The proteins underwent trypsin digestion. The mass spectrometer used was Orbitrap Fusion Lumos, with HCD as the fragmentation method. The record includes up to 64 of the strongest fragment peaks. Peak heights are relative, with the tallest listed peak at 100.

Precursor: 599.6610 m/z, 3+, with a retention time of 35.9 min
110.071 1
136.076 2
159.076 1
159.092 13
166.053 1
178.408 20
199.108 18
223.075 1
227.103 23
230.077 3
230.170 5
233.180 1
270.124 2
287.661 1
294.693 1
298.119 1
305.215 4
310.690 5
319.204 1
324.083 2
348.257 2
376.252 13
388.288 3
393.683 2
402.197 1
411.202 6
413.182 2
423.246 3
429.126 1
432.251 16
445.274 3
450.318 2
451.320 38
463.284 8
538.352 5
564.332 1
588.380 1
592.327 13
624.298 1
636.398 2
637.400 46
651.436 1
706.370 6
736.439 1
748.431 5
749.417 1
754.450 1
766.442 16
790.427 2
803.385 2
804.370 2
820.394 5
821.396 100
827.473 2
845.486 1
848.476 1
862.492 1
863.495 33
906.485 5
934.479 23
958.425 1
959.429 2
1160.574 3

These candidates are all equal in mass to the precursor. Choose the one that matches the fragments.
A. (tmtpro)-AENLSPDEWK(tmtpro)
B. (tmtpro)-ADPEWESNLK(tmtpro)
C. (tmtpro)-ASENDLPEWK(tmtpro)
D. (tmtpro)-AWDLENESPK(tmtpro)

Candidate C: (tmtpro)-ASENDLPEWK(tmtpro). How many b and y ions match? 6 for A, 2 for B, 13 for C and 3 for D.

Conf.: 99%
Peak labels: 159.092 -> W immonium; 199.108 -> internal PE-CO; 227.103 -> internal PE; 230.077 -> internal ND; 305.215 -> tag ion; 310.690 -> y2-NH3++; 319.204 -> y2++; 348.257 -> a1; 376.252 -> b1; 413.182 -> internal PEW; 423.246 -> y4-H2O++; 432.251 -> y4++; 445.274 -> b2-H2O; 451.320 -> y1; 463.284 -> b2; 564.332 -> a3; 592.327 -> b3; 637.400 -> y2; 706.370 -> b4; 748.431 -> y3-H2O; 749.417 -> y3-NH3; 766.442 -> y3; 803.385 -> b5-H2O; 804.370 -> b5-NH3; 821.396 -> b5; 845.486 -> y4-H2O; 863.495 -> y4; 906.485 -> a6; 934.479 -> b6; 1160.574 -> b8